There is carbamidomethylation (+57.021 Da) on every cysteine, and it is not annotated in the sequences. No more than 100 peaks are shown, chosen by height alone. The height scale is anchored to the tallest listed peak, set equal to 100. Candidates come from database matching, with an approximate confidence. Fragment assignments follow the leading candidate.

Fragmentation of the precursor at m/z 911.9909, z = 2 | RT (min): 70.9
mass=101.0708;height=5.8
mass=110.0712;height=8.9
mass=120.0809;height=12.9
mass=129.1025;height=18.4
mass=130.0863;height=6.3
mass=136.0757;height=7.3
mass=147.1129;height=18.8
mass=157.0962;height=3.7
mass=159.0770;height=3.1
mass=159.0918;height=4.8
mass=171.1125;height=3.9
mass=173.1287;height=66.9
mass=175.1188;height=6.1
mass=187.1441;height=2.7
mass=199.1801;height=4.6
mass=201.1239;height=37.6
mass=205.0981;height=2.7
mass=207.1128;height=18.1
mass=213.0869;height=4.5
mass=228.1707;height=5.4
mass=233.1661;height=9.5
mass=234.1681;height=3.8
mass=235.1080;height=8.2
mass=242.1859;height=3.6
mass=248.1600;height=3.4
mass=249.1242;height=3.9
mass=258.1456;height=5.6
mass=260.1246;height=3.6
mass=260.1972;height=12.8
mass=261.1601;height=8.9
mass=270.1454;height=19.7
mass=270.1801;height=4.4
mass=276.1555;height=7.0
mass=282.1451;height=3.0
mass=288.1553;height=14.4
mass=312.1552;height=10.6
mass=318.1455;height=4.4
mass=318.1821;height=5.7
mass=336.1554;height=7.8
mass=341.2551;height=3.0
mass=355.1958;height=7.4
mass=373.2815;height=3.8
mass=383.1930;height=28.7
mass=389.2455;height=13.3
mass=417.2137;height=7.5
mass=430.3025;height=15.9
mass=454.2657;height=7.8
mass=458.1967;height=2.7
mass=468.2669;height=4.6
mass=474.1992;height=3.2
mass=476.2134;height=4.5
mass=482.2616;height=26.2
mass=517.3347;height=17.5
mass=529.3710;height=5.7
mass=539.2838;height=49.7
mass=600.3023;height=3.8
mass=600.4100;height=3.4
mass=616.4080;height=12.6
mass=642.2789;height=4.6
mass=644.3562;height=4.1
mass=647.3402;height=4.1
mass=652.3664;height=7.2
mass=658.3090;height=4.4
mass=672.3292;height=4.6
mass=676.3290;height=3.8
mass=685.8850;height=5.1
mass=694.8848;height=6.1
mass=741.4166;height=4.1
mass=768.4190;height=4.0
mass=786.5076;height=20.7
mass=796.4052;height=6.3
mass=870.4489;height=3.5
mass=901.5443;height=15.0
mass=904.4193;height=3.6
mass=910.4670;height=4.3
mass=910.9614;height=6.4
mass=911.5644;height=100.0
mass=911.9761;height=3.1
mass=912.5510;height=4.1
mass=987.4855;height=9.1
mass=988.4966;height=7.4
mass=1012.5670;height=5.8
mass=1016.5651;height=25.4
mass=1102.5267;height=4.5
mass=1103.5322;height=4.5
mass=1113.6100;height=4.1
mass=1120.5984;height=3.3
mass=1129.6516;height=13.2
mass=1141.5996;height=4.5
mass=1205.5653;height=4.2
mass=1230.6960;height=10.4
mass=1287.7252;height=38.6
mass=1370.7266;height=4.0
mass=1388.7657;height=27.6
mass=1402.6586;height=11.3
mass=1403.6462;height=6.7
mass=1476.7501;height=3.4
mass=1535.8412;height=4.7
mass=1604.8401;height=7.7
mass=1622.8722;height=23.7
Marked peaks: y1 +K = 147.1129, y2 +E = 276.1555, y3 +L = 389.2455, y4 +K = 517.3347, y5 +V = 616.4080, y7 +GI = 786.5076, y8 +N(+0.98) = 901.5443, y9 +D = 1016.5651, y10 +I = 1129.6516, y11 +T = 1230.6960, y12 +G = 1287.7252, y12++ = 644.3562, y13 +T = 1388.7657, y13++ = 694.8848, y14 +F = 1535.8412, y14++ = 768.4190, y15 +S = 1622.8722, b2 +TV = 201.1239, b3 +S = 288.1553, y1-H2O = 129.1025, y1-NH3 = 130.0863, y2-H2O = 258.1456, y13-H2O++ = 685.8850, y15-H2O = 1604.8401, b3-H2O = 270.1454, b4-H2O = 417.2137, b7-H2O = 676.3290, a2 = 173.1287, int. TG = 159.0770, int. GI = 171.1125, int. SF-CO = 207.1128, int. VK = 228.1707, int. SF = 235.1080, int. KL = 242.1859, int. FT = 249.1242, int. TGT = 260.1246, int. GIV = 270.1801, int. SFT-H2O = 318.1455, int. SFT = 336.1554, int. IVK = 341.2551, Imm-F = 120.0809
Rank 1: TVSFTGTIDN(+0.98)GIVKLEK, almost certain
Formula: C81H135N19O28; Monoisotopic mass: 1821.9724 Da; Backbone bonds with an ion: 14 of 16; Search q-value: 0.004

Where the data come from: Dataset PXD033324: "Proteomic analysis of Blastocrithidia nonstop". Proteomic analysis of the trypanosomatid Blastocrithidia nonstop (strain p57), which uses an unusual genetic code, was carried out to confirm that in-frame stop codons are translated. there are no comparison groups. Recorded for this sample: organism: Blastocrithidia nonstop; strain: p57; material: cells; extract: tryptic peptides (FASP). Proteolytic enzyme: trypsin. Peptides were fragmented with HCD and the spectra were recorded on LTQ Orbitrap Elite.